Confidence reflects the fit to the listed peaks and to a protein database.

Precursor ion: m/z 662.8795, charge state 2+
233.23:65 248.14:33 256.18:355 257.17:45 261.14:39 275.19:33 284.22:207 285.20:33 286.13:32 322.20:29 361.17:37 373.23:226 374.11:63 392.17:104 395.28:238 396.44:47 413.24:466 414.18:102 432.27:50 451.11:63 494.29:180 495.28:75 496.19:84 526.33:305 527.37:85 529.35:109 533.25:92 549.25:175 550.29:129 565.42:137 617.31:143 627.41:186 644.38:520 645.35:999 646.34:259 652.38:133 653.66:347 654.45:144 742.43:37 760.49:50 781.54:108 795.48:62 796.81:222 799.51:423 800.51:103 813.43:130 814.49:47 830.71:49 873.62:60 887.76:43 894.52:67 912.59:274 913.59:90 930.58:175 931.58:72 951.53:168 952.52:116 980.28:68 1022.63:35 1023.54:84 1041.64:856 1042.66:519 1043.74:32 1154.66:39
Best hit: [Carbamidomethyl]-IIEIFSAVFTK (85%); else something unlisted (15%)
Molecular formula: C64H101N13O17 | Error: +0.5 ppm | Matched intensity: 55% | Bonds covered: 9 of 10 | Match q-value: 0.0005 | Source protein: Importin subunit beta-4 (KAP123, P40069) | Species: Saccharomyces cerevisiae | Observed mass: 1323.744 Da | Order not fixed by the main ion series: T10-K11
Fragment annotation: y9 1041.64, y9 iso1 1042.66, b3 413.24, y7 799.51, a2 256.18, precursor-H2O^2+ 653.66, b4 526.33, y8 912.59, y3 or b3-H2O 395.28, b2 284.22, y4 494.29, b8 930.58, y5 565.42, y6 652.38, b7-H2O 813.43, y7-H2O 781.54, y7 iso1 800.51, b3 iso1 414.18, y8 iso1 913.59, b4 iso1 527.37, y9-H2O 1023.54, y4 iso1 495.28, b8 iso1 931.58, y8-H2O 894.52, b6 760.49, y10 1154.66, b6-H2O 742.43, y2 248.14

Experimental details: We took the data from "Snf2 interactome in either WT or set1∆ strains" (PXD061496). The sample material stems from Saccharomyces cerevisiae. The sample: material: Snf2-GFP affinity purification; extract: GFP nanobody pull-down, in-gel trypsin digest. Protease used: trypsin. Acquisition instrument: Orbitrap Fusion. Expect fragment mass errors of up to 0.5 m/z.